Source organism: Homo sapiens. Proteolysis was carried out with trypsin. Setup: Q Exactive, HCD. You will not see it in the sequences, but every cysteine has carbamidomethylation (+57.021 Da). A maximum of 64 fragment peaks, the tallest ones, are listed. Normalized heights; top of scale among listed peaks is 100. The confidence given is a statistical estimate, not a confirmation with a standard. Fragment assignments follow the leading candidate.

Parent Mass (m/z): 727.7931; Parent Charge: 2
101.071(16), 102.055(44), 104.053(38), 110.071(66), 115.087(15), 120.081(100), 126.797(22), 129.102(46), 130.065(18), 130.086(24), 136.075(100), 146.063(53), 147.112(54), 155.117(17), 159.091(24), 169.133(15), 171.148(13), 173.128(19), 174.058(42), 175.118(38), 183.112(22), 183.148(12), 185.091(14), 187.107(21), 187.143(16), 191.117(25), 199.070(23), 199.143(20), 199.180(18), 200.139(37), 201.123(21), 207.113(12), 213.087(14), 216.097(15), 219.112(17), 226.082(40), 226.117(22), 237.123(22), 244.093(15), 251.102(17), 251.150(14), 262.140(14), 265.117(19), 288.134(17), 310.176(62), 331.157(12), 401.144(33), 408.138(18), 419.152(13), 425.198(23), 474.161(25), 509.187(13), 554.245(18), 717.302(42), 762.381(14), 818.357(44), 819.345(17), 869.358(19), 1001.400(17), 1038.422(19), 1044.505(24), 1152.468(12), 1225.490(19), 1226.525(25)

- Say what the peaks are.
  147.112 y1, 310.176 y2, 425.198 y3, 554.245 y4, 717.302 y5, 818.357 y6, 1038.422 y8, 1152.468 y9, 174.058 b1, 474.161 b4, 129.102 y1-H2O, 130.086 y1-NH3, 146.063 a1, 408.138 internal-YED, 509.187 internal-TYED, 102.055 imm. E, 104.053 imm. M, 136.075 imm. Y

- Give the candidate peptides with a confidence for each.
  (ac)-MENGYTYEDYK - 0.99

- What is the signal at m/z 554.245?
  The ion y4 accounts for m/z 554.245: the last 4 residues (EDYK), charge 1+.